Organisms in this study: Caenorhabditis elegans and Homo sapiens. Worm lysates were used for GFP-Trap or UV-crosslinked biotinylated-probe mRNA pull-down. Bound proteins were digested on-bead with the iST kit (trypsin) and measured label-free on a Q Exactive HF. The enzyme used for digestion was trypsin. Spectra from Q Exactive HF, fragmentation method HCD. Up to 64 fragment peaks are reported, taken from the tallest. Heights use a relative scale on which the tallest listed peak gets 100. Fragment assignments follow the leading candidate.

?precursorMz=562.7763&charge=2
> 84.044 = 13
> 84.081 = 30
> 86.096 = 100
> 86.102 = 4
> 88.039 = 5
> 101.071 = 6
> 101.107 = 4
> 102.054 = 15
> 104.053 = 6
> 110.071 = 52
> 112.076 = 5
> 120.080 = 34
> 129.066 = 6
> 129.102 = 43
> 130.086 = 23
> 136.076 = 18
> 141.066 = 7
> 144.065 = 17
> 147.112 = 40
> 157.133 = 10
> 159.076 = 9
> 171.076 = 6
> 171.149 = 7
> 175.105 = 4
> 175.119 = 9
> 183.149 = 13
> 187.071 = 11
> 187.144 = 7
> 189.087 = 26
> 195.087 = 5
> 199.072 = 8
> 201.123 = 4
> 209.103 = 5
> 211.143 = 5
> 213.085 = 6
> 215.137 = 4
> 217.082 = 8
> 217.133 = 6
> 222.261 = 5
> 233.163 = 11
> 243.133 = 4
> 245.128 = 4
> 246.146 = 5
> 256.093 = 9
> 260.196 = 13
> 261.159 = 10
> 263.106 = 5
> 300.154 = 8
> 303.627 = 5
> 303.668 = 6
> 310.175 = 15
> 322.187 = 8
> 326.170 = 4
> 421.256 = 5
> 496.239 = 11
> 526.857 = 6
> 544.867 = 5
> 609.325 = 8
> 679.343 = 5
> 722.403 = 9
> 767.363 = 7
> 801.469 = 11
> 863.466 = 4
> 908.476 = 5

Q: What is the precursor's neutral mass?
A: Computed: 1123.538 Da. Method: (m/z − 1.00728) × 2.

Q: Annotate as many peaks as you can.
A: y1 +K = 147.11, y2 +Y = 310.18, y4 +GE = 496.24, y5 +L = 609.33, y6 +L = 722.40, y8 +GE = 908.48, b2 +DT = 217.08, y1-H2O = 129.10, y1-NH3 = 130.09, b2-H2O = 199.07, b3-H2O = 256.09, a1 = 88.04, a2 = 189.09, int(GEL) = 300.15, imm. E-H2O = 84.04, imm. K-NH3 = 84.08, imm. L/I = 86.10, imm. K = 101.11, imm. E = 102.05, imm. Y = 136.08

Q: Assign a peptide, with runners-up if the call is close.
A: DTGELLGEYK (high)

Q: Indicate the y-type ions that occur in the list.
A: y1, y2, y4, y5, y6 and y8.

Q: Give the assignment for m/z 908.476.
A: That peak, m/z 908.476, is y8: the last 8 residues (GELLGEYK), charge 1+.

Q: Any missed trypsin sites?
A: No missed sites.

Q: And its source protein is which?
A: WD repeat domain-containing protein 83 (WDR83, Q9BRX9, Homo sapiens), residues 221 to 230.